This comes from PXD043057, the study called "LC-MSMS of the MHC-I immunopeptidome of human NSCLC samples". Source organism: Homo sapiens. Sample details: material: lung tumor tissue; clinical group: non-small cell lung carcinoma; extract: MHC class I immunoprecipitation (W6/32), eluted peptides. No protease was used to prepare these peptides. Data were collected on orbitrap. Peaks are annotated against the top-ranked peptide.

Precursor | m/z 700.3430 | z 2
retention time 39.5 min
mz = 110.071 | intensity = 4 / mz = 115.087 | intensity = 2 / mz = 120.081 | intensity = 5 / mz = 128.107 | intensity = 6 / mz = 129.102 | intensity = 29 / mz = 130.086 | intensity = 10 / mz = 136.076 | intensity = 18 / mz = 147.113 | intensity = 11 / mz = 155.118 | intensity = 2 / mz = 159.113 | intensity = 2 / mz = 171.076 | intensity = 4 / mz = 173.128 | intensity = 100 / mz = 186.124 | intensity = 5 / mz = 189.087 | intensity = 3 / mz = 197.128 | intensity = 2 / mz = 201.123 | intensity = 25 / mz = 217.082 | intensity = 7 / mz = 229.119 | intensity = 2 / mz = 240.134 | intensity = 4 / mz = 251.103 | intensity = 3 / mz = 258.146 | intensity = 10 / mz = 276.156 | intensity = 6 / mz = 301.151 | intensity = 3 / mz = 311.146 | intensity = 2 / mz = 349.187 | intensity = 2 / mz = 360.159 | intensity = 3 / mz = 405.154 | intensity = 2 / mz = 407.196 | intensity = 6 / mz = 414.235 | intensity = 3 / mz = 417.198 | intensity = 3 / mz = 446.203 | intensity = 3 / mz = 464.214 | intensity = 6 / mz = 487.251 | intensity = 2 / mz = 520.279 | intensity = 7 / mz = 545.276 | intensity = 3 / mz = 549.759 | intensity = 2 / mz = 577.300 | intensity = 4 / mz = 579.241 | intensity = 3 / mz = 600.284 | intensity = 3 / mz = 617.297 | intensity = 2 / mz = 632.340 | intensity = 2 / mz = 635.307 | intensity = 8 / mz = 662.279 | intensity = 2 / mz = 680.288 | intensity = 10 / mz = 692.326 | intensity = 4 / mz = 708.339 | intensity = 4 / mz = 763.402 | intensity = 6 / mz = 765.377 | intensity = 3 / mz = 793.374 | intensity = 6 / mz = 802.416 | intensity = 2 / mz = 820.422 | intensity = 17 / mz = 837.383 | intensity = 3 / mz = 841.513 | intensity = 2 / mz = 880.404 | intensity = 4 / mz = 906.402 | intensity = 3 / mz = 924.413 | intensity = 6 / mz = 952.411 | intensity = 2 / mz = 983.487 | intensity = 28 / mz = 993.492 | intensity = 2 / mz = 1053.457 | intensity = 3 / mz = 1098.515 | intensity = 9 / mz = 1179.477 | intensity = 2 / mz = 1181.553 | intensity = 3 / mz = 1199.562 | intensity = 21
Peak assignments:
mz,ion
147.113,y(1) +K
276.156,y(2) +E
407.196,y(3) +M
520.279,y(4) +L
635.307,y(5) +D
763.402,y(6) +K
820.422,y(7) +G
983.487,y(8) +Y
1098.515,y(9) +D
549.759,y(9)²⁺
1199.562,y(10) +T
600.284,y(10)²⁺
201.123,b(2) +TV
417.198,b(4) +TD
765.377,b(7) +YGK
880.404,b(8) +D
993.492,b(9) +L
129.102,y(1)-H2O
130.086,y(1)-NH3
258.146,y(2)-H2O
617.297,y(5)-H2O
802.416,y(7)-H2O
1181.553,y(10)-H2O
173.128,a(2)
186.124,int(GK)
189.087,int(TD-CO)
217.082,int(TD)
229.119,int(DL)
301.151,int(GKD)
349.187,int(YGK)
360.159,int(DLM)
414.235,int(GKDL)
464.214,int(DYGK)
136.076,imm Y
Possible sequences:
1) TVTDYGKDLMEK, near certain, 99%
Theoretical neutral mass: 1398.6701 Da
Bonds covered: 10 of 11
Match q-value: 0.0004
Protein match: Apolipoprotein A-II (APOA2, P02652)
Protein positions: 40-51
Observed mass: 1398.671 Da
Residues the ladder does not order: T1-V2